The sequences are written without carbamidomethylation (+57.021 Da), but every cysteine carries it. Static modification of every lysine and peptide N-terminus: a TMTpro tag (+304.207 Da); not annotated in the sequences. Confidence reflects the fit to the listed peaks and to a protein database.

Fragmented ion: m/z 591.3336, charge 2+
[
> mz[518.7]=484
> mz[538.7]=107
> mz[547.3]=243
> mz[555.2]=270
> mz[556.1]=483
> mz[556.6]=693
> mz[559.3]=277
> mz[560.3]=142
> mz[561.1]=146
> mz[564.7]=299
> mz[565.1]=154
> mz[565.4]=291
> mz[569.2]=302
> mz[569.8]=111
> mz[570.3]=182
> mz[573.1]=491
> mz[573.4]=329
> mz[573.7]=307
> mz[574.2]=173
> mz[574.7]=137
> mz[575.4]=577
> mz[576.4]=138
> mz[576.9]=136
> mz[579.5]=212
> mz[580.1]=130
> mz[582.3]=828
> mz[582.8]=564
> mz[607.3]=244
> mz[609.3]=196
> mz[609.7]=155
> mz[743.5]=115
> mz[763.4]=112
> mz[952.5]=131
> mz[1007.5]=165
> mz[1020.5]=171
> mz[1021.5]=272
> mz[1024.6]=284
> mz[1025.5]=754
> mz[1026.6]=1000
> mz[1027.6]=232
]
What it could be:
* NGVPATYR | possible
Peaks accounted for: 582.3 (precursor-H2O^2); 575.4 (b3); 607.3 (y5); 547.3 (a3); 1007.5 (b7); 576.4 (b3 M+1); 743.5 (b5); 763.4 (y7)

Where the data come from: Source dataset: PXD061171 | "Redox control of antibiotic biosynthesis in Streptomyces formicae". The specimen is from Streptomyces formicae. Experimental condition: material: whole-cell biomass; medium: SFM agar; time: 5 days growth. The peptides come from proteins digested with trypsin. Mass spectrometer Orbitrap Eclipse, fragmentation CID. Fragments were measured at unit resolution, so match them within 0.5 m/z.